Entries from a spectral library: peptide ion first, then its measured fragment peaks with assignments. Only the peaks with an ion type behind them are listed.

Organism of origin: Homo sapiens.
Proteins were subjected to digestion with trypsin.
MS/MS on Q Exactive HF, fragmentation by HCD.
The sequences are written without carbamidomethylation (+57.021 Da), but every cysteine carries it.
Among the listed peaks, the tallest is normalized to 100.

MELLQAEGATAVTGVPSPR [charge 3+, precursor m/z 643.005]
```
159.076,7.5 int. TG
173.092,12.8 int. AT
173.128,19.0 int. VT-CO
175.119,16.6 y1
201.087,8.6 int. AE
201.123,17.8 int. VT
212.103,8.0 int. GAT-H2O
228.632,10.8 y4++
230.114,8.7 int. GAT
233.095,9.6 a2
243.134,6.3 int. EL
255.146,13.0 y2-NH3
258.144,15.8 int. VTG
261.090,32.9 b2
374.175,18.1 b3
439.230,8.1 y4-NH3
456.256,100.0 y4
487.257,11.8 b4
612.346,73.4 y6
615.318,9.3 b5
686.351,10.8 b6
713.394,73.9 y7
812.463,26.5 y8
872.418,10.7 b8
883.500,8.0 y9
```
Confidence: 0.99

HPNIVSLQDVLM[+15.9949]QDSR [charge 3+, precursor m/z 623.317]
```
175.119,39.1 y1
235.119,47.5 b2
262.151,100.0 y2
324.678,25.6 b6++
331.152,32.5 b3-H2O
462.245,37.3 b4
505.237,67.9 y4
561.317,25.7 b5
588.274,92.6 y5-CH4SO
630.336,93.9 b6-H2O
648.349,64.1 b6
652.272,71.9 y5
701.354,95.7 y6-CH4SO
743.419,37.8 b7-H2O
761.432,35.3 b7
765.358,77.3 y6
800.424,34.1 y7-CH4SO
864.425,35.5 y7
915.453,41.5 y8-CH4SO
979.457,41.4 y8
986.506,60.6 b9-H2O
1004.513,97.4 b9
1103.590,39.8 b10
```
Confidence: 0.99